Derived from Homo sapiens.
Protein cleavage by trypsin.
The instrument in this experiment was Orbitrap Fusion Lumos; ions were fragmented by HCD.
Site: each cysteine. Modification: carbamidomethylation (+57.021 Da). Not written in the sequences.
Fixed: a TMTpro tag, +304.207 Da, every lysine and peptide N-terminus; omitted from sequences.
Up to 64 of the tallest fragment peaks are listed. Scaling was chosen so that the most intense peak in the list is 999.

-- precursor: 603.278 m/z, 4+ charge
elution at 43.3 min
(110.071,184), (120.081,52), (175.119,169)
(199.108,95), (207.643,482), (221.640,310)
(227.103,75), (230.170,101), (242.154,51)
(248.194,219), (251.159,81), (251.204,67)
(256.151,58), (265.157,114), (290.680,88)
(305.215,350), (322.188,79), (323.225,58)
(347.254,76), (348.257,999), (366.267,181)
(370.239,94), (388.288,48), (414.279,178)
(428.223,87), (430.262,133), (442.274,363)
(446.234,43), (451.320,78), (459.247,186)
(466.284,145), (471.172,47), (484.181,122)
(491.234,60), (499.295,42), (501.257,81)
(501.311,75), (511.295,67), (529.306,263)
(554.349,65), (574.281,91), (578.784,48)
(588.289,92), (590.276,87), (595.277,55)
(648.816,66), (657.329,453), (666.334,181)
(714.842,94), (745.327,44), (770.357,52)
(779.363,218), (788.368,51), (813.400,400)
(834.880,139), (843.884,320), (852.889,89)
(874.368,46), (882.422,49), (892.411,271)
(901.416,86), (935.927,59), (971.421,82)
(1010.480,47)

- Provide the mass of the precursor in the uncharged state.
  Taking the proton mass 1.00728 off the m/z and then multiplying by 4 gives 2409.083 Da.

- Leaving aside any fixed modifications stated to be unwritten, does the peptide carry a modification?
  Yes, report phosphorylation on S10.

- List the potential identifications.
  HSPEEDFRQS[Phospho]PQEHFR (99%)

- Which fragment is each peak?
  175.119 y1 | 322.188 y2 | 459.247 y3 | 588.289 y4 | 813.400 y6 | 442.274 b1 | 221.640 b1++ | 529.306 b2 | 265.157 b2++ | 882.422 y7-H3PO4 | 1010.480 y8-H3PO4 | 657.329 y10-H3PO4++ | 714.842 y11-H3PO4++ | 779.363 y12-H3PO4++ | 843.884 y13-H3PO4++ | 892.411 y14-H3PO4++ | 935.927 y15-H3PO4++ | 511.295 b2-H2O | 256.151 b2-H2O++ | 491.234 b6-H2O++ | 414.279 a1 | 501.311 a2 | 578.784 precursor-H3PO4++++ | 199.108 internal-PE-CO | 227.103 internal-PE | 471.172 internal-PEED | 110.071 imm H | 120.081 imm F | 305.215 tag ion

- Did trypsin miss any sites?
  1: after R8.

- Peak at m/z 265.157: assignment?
  The ion at m/z 265.157 is b2++, corresponding to the first 2 residues (HS), charge 2+.

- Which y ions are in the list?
  y1, y2, y3, y4 and y6.

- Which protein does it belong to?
  RNA-binding protein 12B (RBM12B, Q8IXT5), residues 709 to 724.